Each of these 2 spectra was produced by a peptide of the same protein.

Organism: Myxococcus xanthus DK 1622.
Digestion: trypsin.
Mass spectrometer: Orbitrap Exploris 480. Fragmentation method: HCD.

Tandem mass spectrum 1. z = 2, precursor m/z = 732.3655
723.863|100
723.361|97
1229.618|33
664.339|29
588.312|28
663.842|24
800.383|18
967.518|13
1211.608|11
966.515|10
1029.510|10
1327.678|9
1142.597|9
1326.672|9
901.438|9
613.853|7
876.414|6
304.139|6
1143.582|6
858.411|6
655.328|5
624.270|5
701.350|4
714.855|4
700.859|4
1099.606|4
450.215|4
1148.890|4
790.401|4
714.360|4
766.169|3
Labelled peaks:
588.312,y5
800.383,y7
901.438,y8
1029.510,y9
1142.597,y10
1229.618,y11
1326.672,y12
663.842,y12^2
664.339,b6
876.414,b8
1211.608,y11-H2O
655.328,y12-NH3^2
304.139,b3-H2O
858.411,b8-H2O
723.361,prec-H2O^2
723.863,prec-NH3^2
1327.678,y12 isotope
Possible peptides:
1. HPSLQTPDSPTQR (almost certain)

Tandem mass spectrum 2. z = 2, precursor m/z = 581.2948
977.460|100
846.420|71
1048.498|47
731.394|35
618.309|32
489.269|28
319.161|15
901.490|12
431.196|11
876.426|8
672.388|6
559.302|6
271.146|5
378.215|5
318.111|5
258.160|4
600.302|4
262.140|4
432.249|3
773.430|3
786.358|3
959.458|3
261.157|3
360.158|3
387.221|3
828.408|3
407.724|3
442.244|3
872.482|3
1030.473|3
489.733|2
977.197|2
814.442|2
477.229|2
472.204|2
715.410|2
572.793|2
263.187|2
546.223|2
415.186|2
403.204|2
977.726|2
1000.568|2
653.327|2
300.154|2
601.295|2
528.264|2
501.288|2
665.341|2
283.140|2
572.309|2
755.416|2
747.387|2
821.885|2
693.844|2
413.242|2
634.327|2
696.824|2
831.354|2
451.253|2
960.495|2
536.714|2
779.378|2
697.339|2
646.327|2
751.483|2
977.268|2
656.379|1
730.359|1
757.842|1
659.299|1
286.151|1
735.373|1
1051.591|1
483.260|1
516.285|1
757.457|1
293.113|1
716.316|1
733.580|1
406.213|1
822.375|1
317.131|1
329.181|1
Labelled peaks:
262.140,y2
319.161,y3
432.249,y4
489.269,y5
618.309,y6
731.394,y7
846.420,y8
977.460,y9
1048.498,y10
431.196,b4
600.302,y6-H2O
828.408,y8-H2O
959.458,y9-H2O
403.204,a4
300.154,int(IEG)
318.111,int(AMD)
360.158,int(MDI)
413.242,int(IEGL)
Possible peptides:
1. LAMDIEGLGDK (almost certain)

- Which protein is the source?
  DNA ligase (ligA, Q1D0P7).

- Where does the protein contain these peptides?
  HPSLQTPDSPTQR (52-64), LAMDIEGLGDK (450-460).

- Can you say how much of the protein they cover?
  Covered residues: 24/672 (4%).